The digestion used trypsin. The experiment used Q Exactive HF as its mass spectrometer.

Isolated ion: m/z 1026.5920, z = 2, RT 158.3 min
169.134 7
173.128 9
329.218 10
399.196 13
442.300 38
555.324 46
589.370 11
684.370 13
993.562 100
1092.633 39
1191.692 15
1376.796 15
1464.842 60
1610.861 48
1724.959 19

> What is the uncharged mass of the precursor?
2051.169 Da, from (m/z − 1.00728) × 2.

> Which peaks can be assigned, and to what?
555.32 y5 | 684.37 y6 | 993.56 y9 | 1092.63 y10 | 1191.69 y11 | 1376.80 y13 | 1610.86 y15 | 329.22 b3 | 442.30 b4 | 589.37 b5 | 173.13 a2

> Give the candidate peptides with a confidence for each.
{"TVKLFSGQVVPVIEPVSPR": "high, 99%"}

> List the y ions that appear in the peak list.
y5, y6, y9, y10, y11, y13 and y15.

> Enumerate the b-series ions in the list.
b3, b4 and b5.